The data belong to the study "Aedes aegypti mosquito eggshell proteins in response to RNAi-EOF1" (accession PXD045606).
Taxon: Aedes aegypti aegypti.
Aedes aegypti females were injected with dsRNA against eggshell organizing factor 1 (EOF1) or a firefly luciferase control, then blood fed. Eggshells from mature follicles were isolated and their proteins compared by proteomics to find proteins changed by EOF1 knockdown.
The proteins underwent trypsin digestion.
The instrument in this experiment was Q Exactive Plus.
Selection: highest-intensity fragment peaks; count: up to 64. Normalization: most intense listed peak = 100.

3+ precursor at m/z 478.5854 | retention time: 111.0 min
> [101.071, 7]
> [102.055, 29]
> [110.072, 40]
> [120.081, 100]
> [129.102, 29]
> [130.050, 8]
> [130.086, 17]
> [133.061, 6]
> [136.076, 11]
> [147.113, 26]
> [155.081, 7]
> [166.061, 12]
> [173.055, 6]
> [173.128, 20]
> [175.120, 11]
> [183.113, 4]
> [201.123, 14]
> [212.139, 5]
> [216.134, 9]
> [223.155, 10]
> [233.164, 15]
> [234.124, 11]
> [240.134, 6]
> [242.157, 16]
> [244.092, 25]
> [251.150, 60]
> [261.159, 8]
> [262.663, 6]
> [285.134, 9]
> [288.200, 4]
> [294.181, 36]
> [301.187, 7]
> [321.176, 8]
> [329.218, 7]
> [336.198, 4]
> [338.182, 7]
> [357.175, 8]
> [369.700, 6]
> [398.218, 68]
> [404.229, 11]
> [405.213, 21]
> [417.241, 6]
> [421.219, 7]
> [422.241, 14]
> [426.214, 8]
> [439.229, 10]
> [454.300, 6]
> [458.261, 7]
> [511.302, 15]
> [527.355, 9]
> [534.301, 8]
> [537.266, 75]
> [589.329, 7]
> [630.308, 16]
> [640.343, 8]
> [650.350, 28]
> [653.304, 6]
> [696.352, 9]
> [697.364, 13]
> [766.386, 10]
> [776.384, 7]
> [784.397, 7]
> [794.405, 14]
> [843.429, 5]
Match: LHFLEGSLDQFK, near certain
Modifications: none
Calculated mass: 1432.7351 Da
Mass error: -0.5 ppm
Explained intensity: 73%
From protein: Membrane glycoprotein LIG-1 (Q1HR01)
Protein positions: 224-235
Taxon: Aedes aegypti
Identified fragments: immonium Q 101.071, immonium E 102.055, immonium H 110.072, immonium F 120.081, y1-H2O+ 129.102, y1-NH3+ 130.086, y1+ 147.113, SL-CO internal 173.128, SL-H2O internal 183.113, SL internal 201.123, a2+ 223.155, FL-CO internal 233.164, DQ internal 244.092, b2+ 251.150, FL internal 261.159, HF internal 285.134, y2+ 294.181, LDQ internal 357.175, b3+ 398.218, y3-H2O+ 404.229, y3-NH3+ 405.213, y3+ 422.241, b4+ 511.302, y4+ 537.266, b5+ 640.343, y5+ 650.350, b6+ 697.364, b7-H2O+ 766.386, b7+ 784.397, y7+ 794.405